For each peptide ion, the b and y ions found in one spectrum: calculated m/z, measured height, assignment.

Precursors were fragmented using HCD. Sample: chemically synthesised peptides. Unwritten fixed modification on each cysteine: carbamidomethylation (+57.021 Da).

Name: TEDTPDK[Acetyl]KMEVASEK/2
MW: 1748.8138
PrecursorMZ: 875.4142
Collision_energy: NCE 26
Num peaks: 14
147.113 7 y1
231.098 31 b2
276.155 7 y2
346.124 24 b3
363.187 13 y3
434.225 28 y4
447.172 34 b4
652.332 72 y11++
702.856 100 y12++
760.369 12 y13++
793.376 22 y7
921.471 12 y8
1303.656 62 y11
1316.604 11 b11

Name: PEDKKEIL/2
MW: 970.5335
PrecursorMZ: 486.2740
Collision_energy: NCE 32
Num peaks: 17
132.102 23 y1
227.103 39 b2
245.186 17 y2
299.663 7 b5++
342.130 27 b3
364.185 31 b6++
373.226 4 y6++
420.727 100 b7++
437.748 4 y7++
470.225 16 b4
502.324 14 y4
598.320 17 b5
630.419 14 y5
727.362 34 b6
745.445 38 y6
840.446 16 b7
874.488 38 y7

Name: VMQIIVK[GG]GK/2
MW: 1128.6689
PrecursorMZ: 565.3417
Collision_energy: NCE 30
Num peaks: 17
147.113 10 y1
204.134 15 y2
231.116 29 b2
329.716 4 y5++
359.175 64 b3
446.272 49 y3
450.287 9 y7++
472.259 17 b4
515.807 9 y8++
545.341 69 y4
585.343 6 b5
658.425 100 y5
771.509 82 y6
899.567 58 y7
926.549 2 b7
983.571 2 b8
1030.608 6 y8

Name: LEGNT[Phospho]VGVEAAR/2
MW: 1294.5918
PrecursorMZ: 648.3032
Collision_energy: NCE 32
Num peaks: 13
175.119 8 y1
243.134 20 b2
246.156 3 y2
300.155 3 b3
317.193 7 y3
414.198 5 b4
446.236 15 y4
545.304 8 y5
602.326 100 y6
701.394 22 y7
882.408 3 y8
1053.472 12 y10
1182.515 2 y11